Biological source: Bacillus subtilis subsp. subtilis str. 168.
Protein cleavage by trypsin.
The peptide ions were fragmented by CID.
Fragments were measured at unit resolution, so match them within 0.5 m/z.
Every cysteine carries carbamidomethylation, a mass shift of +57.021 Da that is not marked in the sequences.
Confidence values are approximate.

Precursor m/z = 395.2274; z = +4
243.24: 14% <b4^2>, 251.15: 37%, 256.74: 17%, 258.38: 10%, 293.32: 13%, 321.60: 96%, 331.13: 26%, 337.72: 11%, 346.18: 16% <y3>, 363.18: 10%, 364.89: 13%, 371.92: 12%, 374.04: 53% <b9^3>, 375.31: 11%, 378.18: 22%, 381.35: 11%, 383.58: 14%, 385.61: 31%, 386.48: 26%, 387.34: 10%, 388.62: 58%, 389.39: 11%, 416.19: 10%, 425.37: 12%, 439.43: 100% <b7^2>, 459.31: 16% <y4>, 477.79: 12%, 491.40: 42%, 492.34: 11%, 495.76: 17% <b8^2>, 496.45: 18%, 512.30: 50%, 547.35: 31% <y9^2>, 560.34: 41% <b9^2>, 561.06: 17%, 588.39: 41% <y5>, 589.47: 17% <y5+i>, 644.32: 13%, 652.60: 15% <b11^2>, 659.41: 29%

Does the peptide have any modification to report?
No reportable modification.

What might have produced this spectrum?
RVNDRHVIEIAQK
Match confidence: 99%